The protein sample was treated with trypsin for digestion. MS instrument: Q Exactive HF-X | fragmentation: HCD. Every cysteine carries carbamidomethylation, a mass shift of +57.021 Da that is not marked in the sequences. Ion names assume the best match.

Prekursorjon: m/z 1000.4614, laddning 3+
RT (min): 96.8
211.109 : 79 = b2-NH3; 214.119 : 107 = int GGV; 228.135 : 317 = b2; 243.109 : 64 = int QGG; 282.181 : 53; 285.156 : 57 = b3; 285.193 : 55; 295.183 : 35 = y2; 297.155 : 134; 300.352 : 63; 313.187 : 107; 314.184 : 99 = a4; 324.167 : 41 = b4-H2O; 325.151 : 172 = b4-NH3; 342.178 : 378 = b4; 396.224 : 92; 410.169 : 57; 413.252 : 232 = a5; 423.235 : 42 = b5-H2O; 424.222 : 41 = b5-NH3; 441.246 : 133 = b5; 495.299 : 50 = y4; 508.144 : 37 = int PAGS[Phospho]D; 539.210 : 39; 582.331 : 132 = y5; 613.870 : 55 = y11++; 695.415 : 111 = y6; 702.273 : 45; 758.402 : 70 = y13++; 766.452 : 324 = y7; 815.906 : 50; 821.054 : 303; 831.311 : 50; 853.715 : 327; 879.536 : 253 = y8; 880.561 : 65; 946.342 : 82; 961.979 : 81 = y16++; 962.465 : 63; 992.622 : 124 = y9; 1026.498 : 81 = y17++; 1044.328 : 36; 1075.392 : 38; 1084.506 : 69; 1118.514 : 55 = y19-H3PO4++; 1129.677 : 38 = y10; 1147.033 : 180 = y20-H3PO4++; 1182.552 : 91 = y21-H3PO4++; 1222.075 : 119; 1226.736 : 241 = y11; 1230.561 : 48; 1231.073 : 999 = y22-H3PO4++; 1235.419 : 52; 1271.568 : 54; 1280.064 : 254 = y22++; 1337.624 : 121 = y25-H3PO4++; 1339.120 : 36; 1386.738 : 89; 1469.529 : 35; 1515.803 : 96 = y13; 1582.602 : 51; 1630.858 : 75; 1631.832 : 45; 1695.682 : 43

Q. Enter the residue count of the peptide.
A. Peptide length = 27 residues.

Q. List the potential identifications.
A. {"VQGGVPAGS[Phospho]DEYEDECPHLIALSSLNR[Label:13C(6)]": 0.99}